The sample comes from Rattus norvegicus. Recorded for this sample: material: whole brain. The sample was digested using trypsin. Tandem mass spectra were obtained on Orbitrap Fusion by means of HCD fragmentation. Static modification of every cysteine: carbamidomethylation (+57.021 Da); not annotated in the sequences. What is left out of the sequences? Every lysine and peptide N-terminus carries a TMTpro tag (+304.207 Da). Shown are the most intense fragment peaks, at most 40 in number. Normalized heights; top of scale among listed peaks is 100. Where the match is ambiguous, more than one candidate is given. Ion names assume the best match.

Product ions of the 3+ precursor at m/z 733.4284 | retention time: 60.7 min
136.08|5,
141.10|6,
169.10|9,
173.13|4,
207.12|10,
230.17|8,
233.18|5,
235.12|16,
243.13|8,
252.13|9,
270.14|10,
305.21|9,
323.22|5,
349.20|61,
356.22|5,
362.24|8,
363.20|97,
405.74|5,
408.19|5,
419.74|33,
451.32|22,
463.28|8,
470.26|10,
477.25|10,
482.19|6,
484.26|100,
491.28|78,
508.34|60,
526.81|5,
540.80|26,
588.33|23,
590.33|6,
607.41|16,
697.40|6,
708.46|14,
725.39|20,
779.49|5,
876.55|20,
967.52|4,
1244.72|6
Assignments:
internal PA-CO	141.10
internal PA	169.10
internal PH-CO	207.12
internal PH	235.12
internal LE	243.13
internal PAT-H2O	252.13
internal PAT	270.14
whole tag	305.21
internal LEL	356.22
b1	362.24
b4^2+	363.20
b5^2+	419.74
y1	451.32
a2	463.28
internal EPHL	477.25
b6^2+	484.26
b2	491.28
y2	508.34
b7^2+	540.80
b3	588.33
internal PHLEL	590.33
y3	607.41
a4	697.40
y4	708.46
b4	725.39
y5	779.49
y6	876.55
b6	967.52
Rank 1: GEPHLELLEPATVGK
Certainty: secure
Modified residues: only the fixed ones
Molecular formula: C87[13C]14H166N20[15N]4O29
Mass error: +1.4 ppm
Share of listed intensity explained: 83%
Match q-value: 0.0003
Precursor neutral mass: 2197.263 Da
Order not shown by the fragments: L8-E9